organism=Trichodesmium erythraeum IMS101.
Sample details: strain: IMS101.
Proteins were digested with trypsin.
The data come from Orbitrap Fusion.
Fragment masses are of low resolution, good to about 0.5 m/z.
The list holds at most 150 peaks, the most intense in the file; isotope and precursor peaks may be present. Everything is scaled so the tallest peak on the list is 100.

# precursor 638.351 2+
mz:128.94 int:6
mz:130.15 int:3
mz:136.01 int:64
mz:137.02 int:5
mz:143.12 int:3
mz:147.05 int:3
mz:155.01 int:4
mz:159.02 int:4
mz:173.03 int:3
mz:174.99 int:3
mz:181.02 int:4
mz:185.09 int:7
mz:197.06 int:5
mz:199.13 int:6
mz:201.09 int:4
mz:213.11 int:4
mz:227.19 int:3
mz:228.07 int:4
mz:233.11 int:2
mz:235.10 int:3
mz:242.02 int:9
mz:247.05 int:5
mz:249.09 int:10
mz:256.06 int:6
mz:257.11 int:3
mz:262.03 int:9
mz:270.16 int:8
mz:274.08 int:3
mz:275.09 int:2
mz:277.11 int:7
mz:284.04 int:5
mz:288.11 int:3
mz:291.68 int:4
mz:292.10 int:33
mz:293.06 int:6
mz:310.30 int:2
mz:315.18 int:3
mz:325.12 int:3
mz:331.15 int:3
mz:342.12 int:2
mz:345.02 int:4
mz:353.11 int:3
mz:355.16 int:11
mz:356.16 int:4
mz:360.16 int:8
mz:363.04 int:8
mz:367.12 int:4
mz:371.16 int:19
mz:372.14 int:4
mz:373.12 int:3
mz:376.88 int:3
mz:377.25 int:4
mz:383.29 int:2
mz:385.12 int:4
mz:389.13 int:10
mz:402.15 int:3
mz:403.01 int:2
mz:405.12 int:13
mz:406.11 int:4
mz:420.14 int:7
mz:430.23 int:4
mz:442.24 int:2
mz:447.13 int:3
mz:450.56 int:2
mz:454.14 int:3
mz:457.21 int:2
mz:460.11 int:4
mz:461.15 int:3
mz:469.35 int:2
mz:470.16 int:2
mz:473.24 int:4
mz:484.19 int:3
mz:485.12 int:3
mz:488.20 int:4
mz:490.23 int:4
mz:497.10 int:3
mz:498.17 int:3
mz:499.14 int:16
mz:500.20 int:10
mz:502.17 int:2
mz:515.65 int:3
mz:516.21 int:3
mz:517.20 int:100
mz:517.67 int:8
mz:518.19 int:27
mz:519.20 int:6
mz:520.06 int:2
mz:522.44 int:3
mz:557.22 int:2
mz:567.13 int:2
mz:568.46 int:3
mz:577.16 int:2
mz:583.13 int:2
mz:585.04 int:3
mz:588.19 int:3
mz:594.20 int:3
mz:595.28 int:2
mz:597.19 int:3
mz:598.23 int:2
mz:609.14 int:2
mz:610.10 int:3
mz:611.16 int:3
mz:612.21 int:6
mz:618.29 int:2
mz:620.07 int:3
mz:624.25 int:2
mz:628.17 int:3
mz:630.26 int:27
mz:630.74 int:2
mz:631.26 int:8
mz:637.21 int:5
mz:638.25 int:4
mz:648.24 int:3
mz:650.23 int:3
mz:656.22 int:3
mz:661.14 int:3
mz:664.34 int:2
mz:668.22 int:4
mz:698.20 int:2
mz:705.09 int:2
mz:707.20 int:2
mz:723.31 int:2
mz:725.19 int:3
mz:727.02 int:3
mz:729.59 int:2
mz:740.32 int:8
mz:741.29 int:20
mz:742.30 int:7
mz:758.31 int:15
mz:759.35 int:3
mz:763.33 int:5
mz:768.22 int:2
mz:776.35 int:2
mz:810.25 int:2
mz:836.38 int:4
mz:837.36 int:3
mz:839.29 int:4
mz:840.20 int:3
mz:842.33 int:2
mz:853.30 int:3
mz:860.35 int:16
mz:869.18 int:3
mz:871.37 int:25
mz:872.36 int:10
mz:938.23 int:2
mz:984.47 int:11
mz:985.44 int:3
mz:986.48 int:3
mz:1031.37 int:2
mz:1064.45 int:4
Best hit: GAYLLQLPGTDK
Assignment confidence: 99%
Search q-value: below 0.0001
Organism: Trichodesmium erythraeum
Observed mass: 1274.687 Da
Fragment assignments:
147.05  y1
262.03  y2
363.04  y3
420.14  y4
517.20  y5
630.26  y6
758.31  y7
871.37  y8
984.47  y9
128.94  b2
292.10  b3
405.12  b4
518.19  b5
402.15  y4-H2O
499.14  y5-H2O
612.21  y6-H2O
740.32  y7-H2O
274.08  b3-H2O
490.23  a5
741.29  b7-H2O or y7-NH3
136.01  immonium Y
406.11  b4 M+1
519.20  b5 M+1
872.36  y8 M+1
985.44  y9 M+1